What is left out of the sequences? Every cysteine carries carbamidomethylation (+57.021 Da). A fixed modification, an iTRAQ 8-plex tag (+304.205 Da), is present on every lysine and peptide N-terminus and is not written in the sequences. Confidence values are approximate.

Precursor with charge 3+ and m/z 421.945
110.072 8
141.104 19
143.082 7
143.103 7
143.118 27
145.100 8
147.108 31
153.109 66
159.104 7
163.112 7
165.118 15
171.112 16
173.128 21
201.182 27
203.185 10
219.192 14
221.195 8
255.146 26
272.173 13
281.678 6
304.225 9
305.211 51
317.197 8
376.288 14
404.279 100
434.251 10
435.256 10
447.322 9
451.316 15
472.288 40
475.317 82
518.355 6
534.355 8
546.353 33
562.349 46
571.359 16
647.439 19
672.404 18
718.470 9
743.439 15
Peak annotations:
* 305.211 = cleaved tag
* 376.288 = a1+
* 404.279 = b1+
* 447.322 = a2+
* 451.316 = y1+
* 475.317 = b2+
* 518.355 = a3+
* 534.355 = y2+
* 546.353 = b3+
* 647.439 = y3+
* 718.470 = y4+
Ranked matches:
1. VAAALT(-h2o)K (90%)
Elemental formula: C44[13C]14H102N14[15N]2O14; Calculated mass: 1262.8172 Da; Intensity explained: 40%; Backbone bonds with an ion: 6 of 6

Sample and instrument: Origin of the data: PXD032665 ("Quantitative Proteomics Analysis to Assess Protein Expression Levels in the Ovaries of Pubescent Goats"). Biological source: Capra hircus. Sample details: strain: Anhui white goat; material: ovary; itraq mix: prepubertal and pubertal ovaries. Digestion enzyme: trypsin. Measurements were performed with Q Exactive HF as the instrument.